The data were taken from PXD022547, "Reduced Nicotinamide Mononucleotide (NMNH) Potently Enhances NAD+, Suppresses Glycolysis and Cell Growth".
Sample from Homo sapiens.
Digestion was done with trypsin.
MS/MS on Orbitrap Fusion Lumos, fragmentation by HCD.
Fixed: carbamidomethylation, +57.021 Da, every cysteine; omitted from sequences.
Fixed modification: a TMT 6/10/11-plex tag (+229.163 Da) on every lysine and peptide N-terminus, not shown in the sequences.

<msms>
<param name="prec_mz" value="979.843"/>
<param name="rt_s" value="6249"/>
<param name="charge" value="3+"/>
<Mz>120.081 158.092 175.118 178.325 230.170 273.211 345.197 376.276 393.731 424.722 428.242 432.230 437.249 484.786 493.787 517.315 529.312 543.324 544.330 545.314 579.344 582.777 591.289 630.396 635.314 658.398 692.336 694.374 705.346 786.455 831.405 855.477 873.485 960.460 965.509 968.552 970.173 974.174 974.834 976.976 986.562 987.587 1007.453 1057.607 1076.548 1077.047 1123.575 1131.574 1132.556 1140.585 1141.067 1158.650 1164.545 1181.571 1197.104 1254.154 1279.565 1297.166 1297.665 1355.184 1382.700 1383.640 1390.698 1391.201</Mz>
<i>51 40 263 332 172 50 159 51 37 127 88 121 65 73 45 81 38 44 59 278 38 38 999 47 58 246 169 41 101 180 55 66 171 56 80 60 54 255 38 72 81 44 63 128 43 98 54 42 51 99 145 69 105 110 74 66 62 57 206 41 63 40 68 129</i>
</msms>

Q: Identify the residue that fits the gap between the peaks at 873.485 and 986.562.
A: Here the gap is 113.077, a match for leucine or isoleucine (L/I) with its residue mass of 113.084.

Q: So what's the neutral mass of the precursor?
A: That works out to 2936.507 Da: (m/z − 1.00728) × 3.

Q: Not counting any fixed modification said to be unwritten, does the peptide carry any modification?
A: None.

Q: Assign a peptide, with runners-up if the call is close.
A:
1. DSLIQSLATQLELDGFERGPFSER	0.99

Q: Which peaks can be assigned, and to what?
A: 175.118 is y(1) | 635.314 is y(5) | 692.336 is y(6) | 424.722 is y(7)(2+) | 1181.571 is y(10) | 591.289 is y(10)(2+) | 705.346 is y(12)(2+) | 1076.548 is y(19)(2+) | 1197.104 is y(21)(2+) | 1297.166 is y(23)(2+) | 345.197 is b(1) | 432.230 is b(2) | 545.314 is b(3) | 658.398 is b(4) | 786.455 is b(5) | 873.485 is b(6) | 986.562 is b(7) | 1057.607 is b(8) | 1158.650 is b(9) | 158.092 is y(1)-NH3 | 831.405 is y(7)-NH3 | 960.460 is y(8)-NH3 | 1164.545 is y(10)-NH3 | 582.777 is y(10)-NH3(2+) | 1279.565 is y(11)-NH3 | 855.477 is b(6)-H2O | 968.552 is b(7)-H2O | 517.315 is a(3) | 974.174 is parent-NH3(3+) | 120.081 is F immonium | 230.170 is whole tag | 1077.047 is y(19)(2+) 13C

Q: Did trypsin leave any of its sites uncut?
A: Cleavage was missed after R18, for a total of 1.

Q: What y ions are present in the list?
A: y1, y5, y6, y7, y10, y12, y19, y21 and y23.

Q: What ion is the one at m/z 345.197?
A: Peak at m/z 345.197, assigned b(1): the first residue (D), charge 1+.